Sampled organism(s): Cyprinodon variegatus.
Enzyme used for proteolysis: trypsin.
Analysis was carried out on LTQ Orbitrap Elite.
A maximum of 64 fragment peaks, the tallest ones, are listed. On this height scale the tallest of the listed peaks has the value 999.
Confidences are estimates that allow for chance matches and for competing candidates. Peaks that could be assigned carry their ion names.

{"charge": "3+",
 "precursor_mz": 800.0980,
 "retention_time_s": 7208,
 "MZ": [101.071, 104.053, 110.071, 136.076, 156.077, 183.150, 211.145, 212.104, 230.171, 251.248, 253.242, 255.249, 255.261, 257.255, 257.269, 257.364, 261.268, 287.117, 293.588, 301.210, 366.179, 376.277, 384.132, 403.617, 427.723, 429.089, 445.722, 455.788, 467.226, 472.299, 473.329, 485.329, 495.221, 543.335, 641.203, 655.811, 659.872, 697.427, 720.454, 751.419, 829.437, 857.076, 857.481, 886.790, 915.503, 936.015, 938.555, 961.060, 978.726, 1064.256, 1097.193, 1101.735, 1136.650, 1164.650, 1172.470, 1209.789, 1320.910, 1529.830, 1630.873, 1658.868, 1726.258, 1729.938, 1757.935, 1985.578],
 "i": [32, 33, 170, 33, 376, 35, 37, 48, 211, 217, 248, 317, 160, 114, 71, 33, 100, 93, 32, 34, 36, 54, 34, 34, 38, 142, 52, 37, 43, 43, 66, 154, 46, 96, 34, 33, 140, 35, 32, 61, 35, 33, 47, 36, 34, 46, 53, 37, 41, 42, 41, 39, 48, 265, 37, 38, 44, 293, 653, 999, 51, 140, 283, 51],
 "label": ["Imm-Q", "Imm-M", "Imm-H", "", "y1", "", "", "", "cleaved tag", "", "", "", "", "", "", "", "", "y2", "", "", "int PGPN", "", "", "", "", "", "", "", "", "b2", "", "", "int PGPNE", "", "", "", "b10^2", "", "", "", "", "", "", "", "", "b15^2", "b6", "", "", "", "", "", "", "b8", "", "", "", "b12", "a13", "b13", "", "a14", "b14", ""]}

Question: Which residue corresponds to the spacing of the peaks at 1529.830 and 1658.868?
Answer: The residue matching the gap of 129.038 is glutamate (E), residue mass 129.043.

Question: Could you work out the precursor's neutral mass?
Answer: The neutral mass is 2397.272 Da, from (m/z − 1.00728) × 3.

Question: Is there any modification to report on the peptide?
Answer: Yes, it is modified: a TMT 6/10/11-plex tag on the N-terminus.

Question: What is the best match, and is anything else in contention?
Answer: {"[TMT6plex]-LENRPVPEPGPNEVLLQMH": "99%"}

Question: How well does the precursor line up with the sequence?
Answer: The error is +1.8 ppm, given a calculated m/z of 800.0965.

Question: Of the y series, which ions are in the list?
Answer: y1 and y2.